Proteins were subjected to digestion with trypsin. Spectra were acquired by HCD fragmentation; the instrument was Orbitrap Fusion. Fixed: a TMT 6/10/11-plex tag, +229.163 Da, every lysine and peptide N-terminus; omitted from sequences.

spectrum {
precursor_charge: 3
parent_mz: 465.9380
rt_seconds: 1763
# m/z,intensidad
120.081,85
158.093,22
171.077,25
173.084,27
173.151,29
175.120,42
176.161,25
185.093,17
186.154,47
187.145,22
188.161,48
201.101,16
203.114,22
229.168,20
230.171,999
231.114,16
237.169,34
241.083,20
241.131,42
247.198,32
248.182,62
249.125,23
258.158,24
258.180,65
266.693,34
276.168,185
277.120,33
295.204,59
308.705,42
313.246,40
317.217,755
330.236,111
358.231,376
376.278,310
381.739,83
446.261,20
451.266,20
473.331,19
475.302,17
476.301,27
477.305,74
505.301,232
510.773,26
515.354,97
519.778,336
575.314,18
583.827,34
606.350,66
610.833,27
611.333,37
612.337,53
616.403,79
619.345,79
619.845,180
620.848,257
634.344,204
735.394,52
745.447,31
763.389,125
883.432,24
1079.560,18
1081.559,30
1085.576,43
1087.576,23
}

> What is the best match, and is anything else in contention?
QFEETRK (confidence 99%)

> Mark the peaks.
mz,ion
230.171,cleaved tag
317.217,y3^2
358.231,b1
376.278,y1
505.301,b2
634.344,b3
763.389,b4
330.236,a1
515.354,y2-17
120.081,imm(F)
381.739,y4^2
616.403,y3-17
477.305,a2
606.350,a3
258.180,y2-17^2
735.394,a4
308.705,y3-17^2
266.693,y2^2
277.120,int. FE
745.447,y4-17
510.773,b6^2
258.158,int. TR
249.125,int. FE-28
446.261,y5^2

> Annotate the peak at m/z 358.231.
The annotation at m/z 358.231 is b1, which stands for the first residue (Q), charge 1+.

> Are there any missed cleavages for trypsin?
Yes: after R6 (1 in all).

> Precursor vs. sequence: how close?
The error is -0.1 ppm, given a calculated m/z of 465.9381.

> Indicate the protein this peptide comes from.
Lamin Dm0 (Lam, P08928), residues 198 to 204.